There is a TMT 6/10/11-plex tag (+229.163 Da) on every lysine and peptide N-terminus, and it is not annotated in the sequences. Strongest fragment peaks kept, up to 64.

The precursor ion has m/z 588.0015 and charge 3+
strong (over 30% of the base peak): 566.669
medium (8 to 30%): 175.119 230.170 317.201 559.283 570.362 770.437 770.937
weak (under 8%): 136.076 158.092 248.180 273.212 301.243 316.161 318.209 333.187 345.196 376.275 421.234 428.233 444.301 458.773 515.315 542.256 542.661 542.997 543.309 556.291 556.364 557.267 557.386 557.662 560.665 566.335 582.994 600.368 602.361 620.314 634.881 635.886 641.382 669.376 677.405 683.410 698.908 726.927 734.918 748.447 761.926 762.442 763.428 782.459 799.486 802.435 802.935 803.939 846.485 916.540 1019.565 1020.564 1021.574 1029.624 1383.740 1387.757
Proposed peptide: DM[Oxidation]AGLLKPESAR
Conf.: 99%
Modifications: oxidation on M2 | Formula: C70[13C]8H134N18[15N]2O23S | Mass error: -1.9 ppm | Explained intensity: 59% | Backbone bonds with an ion: 8 of 11
Fragment matches: 175.119: y1+, 333.187: y3+, 559.283: y5+, 916.540: y6+, 458.773: y6++, 1029.624: y7+, 515.315: y7++, 600.368: y9++, 635.886: y10++, 345.196: b1+, 602.361: b7++, 158.092: y1-NH3+, 316.161: y3-NH3+, 542.256: y5-NH3+, 428.233: b2-CH4SO+, 556.291: b4-CH4SO+, 669.376: b5-CH4SO+, 782.459: b6-CH4SO+, 317.201: a1+, 566.669: p-CH4SO+++, 230.170: intact tag

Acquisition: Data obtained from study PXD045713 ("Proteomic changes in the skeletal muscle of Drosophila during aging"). The material is from Drosophila melanogaster. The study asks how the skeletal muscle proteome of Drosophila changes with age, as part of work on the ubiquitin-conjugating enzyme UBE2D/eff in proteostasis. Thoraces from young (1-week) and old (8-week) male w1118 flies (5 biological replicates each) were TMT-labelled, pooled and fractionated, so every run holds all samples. Sample conditions: run type: fraction series; strain: w1118; material: thorax (skeletal muscle), male; mixed conditions: age 1 week and 8 weeks; fraction: 1. Protease used: trypsin. MS2 spectra: HCD, acquired on Orbitrap Fusion.